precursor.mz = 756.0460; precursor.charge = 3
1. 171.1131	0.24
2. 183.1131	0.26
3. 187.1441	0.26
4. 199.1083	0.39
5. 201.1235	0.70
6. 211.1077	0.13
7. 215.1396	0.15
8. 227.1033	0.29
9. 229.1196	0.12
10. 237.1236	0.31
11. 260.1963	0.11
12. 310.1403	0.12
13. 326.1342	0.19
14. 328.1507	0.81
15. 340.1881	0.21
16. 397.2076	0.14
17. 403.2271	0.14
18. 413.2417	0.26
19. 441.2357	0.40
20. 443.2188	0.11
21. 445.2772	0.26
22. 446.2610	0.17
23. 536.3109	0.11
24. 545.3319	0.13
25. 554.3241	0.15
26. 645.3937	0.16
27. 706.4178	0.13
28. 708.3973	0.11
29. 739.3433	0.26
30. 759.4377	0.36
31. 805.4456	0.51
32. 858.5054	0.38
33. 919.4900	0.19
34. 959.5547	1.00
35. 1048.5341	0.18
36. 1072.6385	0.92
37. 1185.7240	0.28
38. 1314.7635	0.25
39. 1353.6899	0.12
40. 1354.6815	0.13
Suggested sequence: EVDVEK(gg)VSAFENPYVDAIK
Confidence: high
Bond coverage: 10 of 18
Protein: Guanine nucleotide-binding protein G(q) subunit alpha (GNAQ, P50148)
Order taken from the database: E1-V2, D3-V4, E5-V7, S8-F10, D16-A17, I18-K19
Assignments:
201.12 → a2
805.45 → y7
919.49 → y8
326.13 → b3-18
1048.53 → y9
446.26 → y4
403.23 → y7^2
545.33 → y5
1354.68 → y12 13C
211.11 → b2-18
1353.69 → y12
229.12 → b2
708.40 → y6
443.22 → b4
260.20 → y2

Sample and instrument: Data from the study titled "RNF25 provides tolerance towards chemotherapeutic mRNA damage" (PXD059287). Sample organism: Homo sapiens. Sample conditions: strain: HAP1; material: cells; dose: 5 µM; time: 4 hours; extract: diGly (ubiquitin remnant) peptide enrichment. The proteins had been digested by trypsin. For these measurements the instrument was Q Exactive Plus and fragmentation was done by HCD.